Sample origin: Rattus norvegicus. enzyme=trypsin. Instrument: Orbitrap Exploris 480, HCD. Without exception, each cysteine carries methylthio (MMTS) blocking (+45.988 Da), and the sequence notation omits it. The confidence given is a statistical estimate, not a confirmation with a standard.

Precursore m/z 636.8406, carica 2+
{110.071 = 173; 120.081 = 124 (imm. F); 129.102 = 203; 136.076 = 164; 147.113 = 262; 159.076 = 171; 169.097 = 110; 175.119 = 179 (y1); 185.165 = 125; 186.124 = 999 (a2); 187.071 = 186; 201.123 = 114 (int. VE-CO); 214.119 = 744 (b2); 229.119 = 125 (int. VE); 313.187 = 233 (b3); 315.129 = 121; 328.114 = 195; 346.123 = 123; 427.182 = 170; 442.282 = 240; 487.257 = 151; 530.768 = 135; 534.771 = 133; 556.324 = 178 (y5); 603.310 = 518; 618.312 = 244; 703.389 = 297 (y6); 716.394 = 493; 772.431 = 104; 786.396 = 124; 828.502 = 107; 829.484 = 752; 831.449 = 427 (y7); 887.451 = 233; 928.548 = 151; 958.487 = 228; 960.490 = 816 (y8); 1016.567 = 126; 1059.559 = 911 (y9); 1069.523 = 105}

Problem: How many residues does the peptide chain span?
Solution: Number of residues: 11.

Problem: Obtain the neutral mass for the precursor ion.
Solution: 1271.667 Da; that is (m/z − 1.00728) times 2.

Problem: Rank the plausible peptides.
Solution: NVVEQFNPGLR, very high, 99%